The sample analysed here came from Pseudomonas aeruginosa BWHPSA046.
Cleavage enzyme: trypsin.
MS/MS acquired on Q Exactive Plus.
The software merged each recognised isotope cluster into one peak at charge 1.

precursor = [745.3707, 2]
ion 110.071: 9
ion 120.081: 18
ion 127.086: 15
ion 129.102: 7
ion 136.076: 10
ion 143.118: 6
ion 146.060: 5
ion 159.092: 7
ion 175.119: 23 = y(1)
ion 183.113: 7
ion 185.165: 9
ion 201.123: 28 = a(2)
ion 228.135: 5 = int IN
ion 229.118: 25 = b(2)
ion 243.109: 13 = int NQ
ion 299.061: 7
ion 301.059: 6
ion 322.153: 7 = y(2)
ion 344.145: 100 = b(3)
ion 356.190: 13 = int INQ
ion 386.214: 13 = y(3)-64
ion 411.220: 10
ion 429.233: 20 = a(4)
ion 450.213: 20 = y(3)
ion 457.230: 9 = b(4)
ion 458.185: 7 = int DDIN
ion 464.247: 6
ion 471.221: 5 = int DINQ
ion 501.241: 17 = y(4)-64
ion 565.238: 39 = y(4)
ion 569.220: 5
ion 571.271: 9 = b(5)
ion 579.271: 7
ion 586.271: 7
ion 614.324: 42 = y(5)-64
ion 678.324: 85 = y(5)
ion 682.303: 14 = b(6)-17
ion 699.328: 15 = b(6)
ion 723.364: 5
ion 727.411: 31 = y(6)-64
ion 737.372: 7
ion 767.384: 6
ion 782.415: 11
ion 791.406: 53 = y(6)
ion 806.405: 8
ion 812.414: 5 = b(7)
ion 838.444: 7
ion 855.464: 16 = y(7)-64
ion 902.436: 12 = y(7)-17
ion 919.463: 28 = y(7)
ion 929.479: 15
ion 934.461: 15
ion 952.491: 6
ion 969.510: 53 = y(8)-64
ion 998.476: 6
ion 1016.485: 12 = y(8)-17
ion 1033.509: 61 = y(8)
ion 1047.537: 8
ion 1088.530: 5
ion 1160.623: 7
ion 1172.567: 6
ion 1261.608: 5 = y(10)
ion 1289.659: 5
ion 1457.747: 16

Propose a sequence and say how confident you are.
LDDINQILDQM(ox)R, 99%

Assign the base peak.
Ion b(3) is the peak at m/z 344.145: the first 3 residues (LDD), charge 1+.

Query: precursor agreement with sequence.
Error in ppm: +1.7 (calculated m/z 745.3694).